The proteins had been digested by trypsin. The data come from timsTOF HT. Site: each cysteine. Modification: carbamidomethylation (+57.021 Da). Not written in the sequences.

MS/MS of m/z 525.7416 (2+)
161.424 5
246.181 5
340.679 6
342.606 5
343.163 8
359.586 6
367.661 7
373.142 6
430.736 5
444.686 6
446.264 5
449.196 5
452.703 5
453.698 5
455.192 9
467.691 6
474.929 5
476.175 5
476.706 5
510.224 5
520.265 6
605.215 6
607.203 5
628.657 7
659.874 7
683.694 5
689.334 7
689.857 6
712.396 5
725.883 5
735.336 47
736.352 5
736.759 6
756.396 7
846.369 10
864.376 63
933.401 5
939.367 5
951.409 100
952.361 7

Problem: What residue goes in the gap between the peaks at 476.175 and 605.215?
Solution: Subtraction gives 129.040, which matches the residue mass of glutamate (E) (129.043).

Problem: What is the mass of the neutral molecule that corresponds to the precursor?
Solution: From (m/z − 1.00728) × 2 we get 1049.469 Da.

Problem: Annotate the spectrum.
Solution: 246.181: y2 +VK, 446.264: y4 +EA, 735.336: y6 +CE, 864.376: y7 +E, 951.409: y8 +S, 476.175: b4, 605.215: b5 +E, 846.369: y7-H2O, 933.401: y8-H2O, 467.691: y8-NH3(2+)

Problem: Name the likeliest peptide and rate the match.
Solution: VSECEEAVK
Probability correct: 0.99
Other possibilities: none

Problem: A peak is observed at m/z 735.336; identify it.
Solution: Peak at m/z 735.336, assigned y6: the last 6 residues (CEEAVK), charge 1+.

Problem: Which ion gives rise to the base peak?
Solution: The ion y8 gives the peak at m/z 951.409; it corresponds to the last 8 residues (SECEEAVK), charge 1+.